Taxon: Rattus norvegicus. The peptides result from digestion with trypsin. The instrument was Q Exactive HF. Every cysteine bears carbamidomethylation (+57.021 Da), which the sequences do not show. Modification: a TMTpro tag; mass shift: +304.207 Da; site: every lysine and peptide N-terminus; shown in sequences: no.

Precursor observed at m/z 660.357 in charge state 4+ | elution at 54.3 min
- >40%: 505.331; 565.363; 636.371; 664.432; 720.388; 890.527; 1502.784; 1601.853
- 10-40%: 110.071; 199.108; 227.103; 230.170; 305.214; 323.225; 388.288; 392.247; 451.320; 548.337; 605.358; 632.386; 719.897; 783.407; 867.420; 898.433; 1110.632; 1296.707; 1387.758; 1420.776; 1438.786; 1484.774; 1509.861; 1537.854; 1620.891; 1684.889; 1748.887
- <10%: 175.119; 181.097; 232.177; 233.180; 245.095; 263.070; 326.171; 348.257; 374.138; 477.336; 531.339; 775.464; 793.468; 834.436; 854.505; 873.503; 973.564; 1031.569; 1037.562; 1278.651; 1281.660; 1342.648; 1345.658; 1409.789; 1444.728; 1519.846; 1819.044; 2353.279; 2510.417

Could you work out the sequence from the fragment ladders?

The 4+ precursor at m/z 660.357 corresponds to a neutral mass of 2637.399 Da.

We read the y series from the C-terminus, starting from water plus a proton (19.018):
y1 451.320: +432.302 = K(+304.21)
y2 565.363: +114.043 = N
y3 664.432: +99.069 = V
y4 793.468: +129.036 = E
y5 890.527: +97.059 = P
y6 1037.562: +147.035 = M(+15.99)
Gap between the last y ion and the whole peptide (MH+): 1600.84 = a gap that this step does not resolve

b series, N-terminal end first, starting from the mass of a proton (1.007):
b1 392.247: +391.240 = S with the terminal +304.21
b2 505.331: +113.084 = L/I
b3 636.371: +131.040 = M
b4 783.407: +147.036 = M(+15.99)
b5 898.433: +115.026 = D
b7 1387.758: +489.325 = a gap (could be G + K(+304.21), in either order)
b8 1502.784: +115.026 = D
b9 1601.853: +99.069 = V
b10 1748.887: +147.034 = M(+15.99)

The steps fix SLMM[+15.9949]D(489.325 Da)DVM[+15.9949]PEVNK, where a mass stands for residues that they leave open. Mass does not tell L from I, so L stands for either.

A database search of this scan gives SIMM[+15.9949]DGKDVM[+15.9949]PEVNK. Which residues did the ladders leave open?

489.325: GK[+304.2071], 489.324 by calculation
Total: 2637.400 Da calculated, 2637.399 Da from the precursor.

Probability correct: 0.98
Annotation:
- 199.108: int(PE-CO)
- 227.103: int(PE)
- 245.095: int(M[+15.9949]P)
- 263.070: int(M[+15.9949]D)
- 305.214: intact tag
- 326.171: int(PEV)
- 374.138: int(M[+15.9949]PE)
- 392.247: b1
- 451.320: y1
- 477.336: a2
- 505.331: b2
- 548.337: y2-NH3
- 565.363: y2
- 605.358: int(DGK)
- 636.371: b3
- 664.432: y3
- 720.388: int(DGKD)
- 775.464: y4-H2O
- 783.407: b4
- 793.468: y4
- 834.436: b5-CH4SO
- 873.503: y5-NH3
- 890.527: y5
- 898.433: b5
- 973.564: y6-CH4SO
- 1037.562: y6
- 1387.758: b7
- 1438.786: b8-CH4SO
- 1484.774: b8-H2O
- 1502.784: b8
- 1537.854: b9-CH4SO
- 1601.853: b9
- 1684.889: b10-CH4SO
- 1748.887: b10